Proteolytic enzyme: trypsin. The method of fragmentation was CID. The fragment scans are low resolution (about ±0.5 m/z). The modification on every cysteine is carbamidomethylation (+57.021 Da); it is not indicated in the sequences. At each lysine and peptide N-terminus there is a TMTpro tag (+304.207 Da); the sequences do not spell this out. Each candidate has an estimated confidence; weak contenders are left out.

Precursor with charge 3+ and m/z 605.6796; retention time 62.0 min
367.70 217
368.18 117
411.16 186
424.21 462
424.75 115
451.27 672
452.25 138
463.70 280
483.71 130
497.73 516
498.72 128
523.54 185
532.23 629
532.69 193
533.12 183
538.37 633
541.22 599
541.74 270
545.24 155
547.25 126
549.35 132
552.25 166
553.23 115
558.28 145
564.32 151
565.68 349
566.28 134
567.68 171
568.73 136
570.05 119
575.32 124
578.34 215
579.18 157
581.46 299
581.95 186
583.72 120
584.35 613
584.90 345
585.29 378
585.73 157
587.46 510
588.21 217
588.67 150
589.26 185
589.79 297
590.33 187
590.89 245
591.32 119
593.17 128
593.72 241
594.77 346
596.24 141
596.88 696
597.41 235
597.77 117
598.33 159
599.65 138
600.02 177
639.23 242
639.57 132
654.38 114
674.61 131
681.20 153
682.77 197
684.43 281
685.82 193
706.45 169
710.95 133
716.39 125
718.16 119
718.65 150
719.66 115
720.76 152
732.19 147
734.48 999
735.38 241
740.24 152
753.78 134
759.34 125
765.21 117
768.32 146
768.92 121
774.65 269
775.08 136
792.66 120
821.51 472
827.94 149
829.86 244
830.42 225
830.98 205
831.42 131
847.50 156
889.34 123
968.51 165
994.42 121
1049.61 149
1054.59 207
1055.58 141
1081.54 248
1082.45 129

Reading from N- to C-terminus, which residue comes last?
Lysine, symbol K.

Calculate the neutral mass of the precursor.
1814.017 Da. Working: subtract the proton mass 1.00728 from the m/z, then multiply by 3.

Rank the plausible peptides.
1. IEHYFSPVSK, probability 99%

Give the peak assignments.
424.21 b(4)(2+), 451.27 y(1), 452.25 y(1) M+1, 497.73 b(5)(2+), 538.37 y(2), 541.22 b(6)(2+), 547.25 b(2), 566.28 y(7)(2+), 589.79 b(7)(2+), 639.57 b(8)(2+), 684.43 b(3), 734.48 y(4), 735.38 y(4) M+1, 821.51 y(5), 847.50 b(4), 968.51 y(6), 1081.54 b(6), 1082.45 b(6) M+1

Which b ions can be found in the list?
b2, b3, b4, b5, b6, b7 and b8.